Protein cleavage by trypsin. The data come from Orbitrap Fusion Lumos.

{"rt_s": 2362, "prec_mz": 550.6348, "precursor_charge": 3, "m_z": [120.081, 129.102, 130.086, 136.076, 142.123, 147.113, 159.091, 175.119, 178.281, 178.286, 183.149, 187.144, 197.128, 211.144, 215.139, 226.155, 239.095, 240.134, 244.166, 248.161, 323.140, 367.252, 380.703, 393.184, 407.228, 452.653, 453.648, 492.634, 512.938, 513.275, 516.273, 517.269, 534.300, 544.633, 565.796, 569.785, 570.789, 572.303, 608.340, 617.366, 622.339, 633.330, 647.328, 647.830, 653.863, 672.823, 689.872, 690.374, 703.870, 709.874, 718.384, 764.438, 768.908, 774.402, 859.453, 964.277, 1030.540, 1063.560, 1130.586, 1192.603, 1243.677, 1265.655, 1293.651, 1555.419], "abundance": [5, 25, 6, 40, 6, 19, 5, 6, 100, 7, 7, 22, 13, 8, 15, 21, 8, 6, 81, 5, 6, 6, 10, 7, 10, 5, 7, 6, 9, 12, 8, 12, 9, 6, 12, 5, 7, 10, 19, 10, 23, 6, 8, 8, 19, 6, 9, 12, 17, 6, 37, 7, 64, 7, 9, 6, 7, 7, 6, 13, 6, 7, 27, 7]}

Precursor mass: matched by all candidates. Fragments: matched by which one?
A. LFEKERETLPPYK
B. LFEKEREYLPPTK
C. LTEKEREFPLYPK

LTEKEREFPLYPK, candidate C.

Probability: 0.99
Fragment matches:
- immonium F, 120.081
- y1-H2O, 129.102
- y1-NH3, 130.086
- immonium Y, 136.076
- y1, 147.113
- int. PL-CO, 183.149
- a2, 187.144
- b2-H2O, 197.128
- int. PL, 211.144
- b2, 215.139
- y2-H2O, 226.155
- y2, 244.166
- y3, 407.228
- y12(3+), 512.938
- y12(3+) iso1, 513.275
- b8(2+), 517.269
- p-H2O(3+), 544.633
- b9(2+), 565.796
- y5, 617.366
- b10(2+), 622.339
- y10(2+), 653.863
- b11(2+), 703.870
- y11-NH3(2+), 709.874
- y11(2+), 718.384
- y6, 764.438
- y12(2+), 768.908
- b9, 1130.586
- b10, 1243.677